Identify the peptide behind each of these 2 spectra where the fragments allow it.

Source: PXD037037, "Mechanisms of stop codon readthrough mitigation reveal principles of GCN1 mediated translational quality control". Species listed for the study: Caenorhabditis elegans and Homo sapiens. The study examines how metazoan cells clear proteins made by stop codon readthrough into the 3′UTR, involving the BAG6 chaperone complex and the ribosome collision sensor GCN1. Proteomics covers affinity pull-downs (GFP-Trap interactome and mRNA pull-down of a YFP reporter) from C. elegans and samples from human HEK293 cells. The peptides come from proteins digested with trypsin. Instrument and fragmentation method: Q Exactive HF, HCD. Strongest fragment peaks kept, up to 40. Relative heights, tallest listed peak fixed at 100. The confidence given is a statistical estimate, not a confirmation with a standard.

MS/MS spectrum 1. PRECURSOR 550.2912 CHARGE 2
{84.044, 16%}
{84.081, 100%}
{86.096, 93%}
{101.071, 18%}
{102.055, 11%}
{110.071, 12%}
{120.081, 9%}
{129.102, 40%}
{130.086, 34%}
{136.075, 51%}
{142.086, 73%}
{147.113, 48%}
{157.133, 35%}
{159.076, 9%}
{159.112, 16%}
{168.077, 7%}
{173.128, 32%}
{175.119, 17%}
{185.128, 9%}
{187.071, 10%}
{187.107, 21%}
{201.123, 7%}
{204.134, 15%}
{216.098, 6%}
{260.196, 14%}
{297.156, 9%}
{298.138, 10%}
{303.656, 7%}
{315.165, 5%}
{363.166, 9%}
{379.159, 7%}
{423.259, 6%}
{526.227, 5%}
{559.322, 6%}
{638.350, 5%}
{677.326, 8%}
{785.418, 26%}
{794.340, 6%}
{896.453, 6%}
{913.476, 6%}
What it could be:
1. K[Carboxymethyl]QFSQYIK (75%)
Matched peaks:
147.113,y1 +K
260.196,y2 +I
423.259,y3 +Y
638.350,y5 +SQ
785.418,y6 +F
913.476,y7 +Q
315.165,b2 +K[Carboxymethyl]Q
677.326,b5 +FSQ
129.102,y1-H2O
130.086,y1-NH3
896.453,y7-NH3
297.156,b2-H2O
298.138,b2-NH3
159.112,a1
216.098,internal-SQ
363.166,internal-QFS
379.159,internal-SQY
526.227,internal-FSQY
84.044,imm(Q-NH3)
84.081,imm(K-NH3)
86.096,imm(L/I)
101.071,imm(Q)
120.081,imm(F)
136.075,imm(Y)

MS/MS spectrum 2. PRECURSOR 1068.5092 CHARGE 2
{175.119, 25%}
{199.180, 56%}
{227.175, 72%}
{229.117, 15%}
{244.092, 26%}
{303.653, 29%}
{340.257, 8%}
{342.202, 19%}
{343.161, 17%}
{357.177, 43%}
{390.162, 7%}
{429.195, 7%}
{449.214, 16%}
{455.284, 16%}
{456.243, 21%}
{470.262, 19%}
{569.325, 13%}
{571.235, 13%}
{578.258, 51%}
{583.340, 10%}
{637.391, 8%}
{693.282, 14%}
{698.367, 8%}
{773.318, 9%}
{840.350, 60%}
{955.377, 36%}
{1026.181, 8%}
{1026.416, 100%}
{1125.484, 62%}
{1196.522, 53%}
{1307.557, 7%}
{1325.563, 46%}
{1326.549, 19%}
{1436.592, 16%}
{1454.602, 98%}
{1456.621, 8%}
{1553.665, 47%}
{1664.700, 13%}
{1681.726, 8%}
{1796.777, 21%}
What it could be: not identified